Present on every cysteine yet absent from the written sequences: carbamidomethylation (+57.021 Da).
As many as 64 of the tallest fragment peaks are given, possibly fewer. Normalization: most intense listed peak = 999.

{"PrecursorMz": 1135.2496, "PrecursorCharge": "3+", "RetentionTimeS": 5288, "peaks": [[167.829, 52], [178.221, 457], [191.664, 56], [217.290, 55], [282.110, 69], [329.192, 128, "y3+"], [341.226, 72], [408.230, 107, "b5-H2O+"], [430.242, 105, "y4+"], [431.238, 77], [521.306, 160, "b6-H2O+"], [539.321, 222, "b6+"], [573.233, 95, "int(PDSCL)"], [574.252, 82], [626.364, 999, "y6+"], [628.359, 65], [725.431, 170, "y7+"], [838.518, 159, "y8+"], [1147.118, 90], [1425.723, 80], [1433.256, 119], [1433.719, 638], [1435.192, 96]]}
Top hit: VGAPTIPDSCLPLGMSQEDNQLK[GG]LVPVTPGR
Reliability: weak, 60%
Not ruled out: none of these (weak, 40%)
Measured neutral mass: 3402.727 Da

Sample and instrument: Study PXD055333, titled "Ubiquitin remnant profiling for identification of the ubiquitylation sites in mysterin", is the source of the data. In terms of species, the sample is from Homo sapiens. The sample: strain: HEK293T; material: cells; genotype: mysterin wild type overexpression; extract: K-ε-GG ubiquitin remnant peptide enrichment. enzyme=trypsin. Spectra were recorded on Orbitrap Fusion Lumos using HCD fragmentation.